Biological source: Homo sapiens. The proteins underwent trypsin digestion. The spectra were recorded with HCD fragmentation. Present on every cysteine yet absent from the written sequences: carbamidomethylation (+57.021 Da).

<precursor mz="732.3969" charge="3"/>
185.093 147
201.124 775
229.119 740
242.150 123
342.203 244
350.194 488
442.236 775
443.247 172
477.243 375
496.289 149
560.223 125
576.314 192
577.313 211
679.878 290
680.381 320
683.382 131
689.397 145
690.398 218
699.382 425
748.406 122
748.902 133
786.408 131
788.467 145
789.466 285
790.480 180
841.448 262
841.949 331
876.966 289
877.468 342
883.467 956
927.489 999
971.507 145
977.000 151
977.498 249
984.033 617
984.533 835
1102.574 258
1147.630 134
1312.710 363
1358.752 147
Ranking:
1) DIITAWHPPAPLPSPGTTAPR, probability 99%
Elemental formula: C101H155N27O28
Mass error: +7.0 ppm
Taxon: Homo sapiens
Residues the ladder does not order: D1-I2, P8-A10, P11-L12, P15-R21
Annotated peaks:
185.093 internal PS
201.124 a2
229.119 b2
342.203 b3
350.194 y7(2+)
442.236 y9(2+)
679.878 y14(2+)
680.381 y14(2+) M+1
699.382 y7
748.406 y15(2+)
748.902 b14(2+)
786.408 y8
841.448 y16(2+)
841.949 y16(2+) M+1
876.966 y17(2+)
877.468 y17(2+) M+1
883.467 y9
927.489 y18(2+)
984.033 y19(2+)
984.533 y19(2+) M+1
1102.574 b10
1312.710 b12
1358.752 y14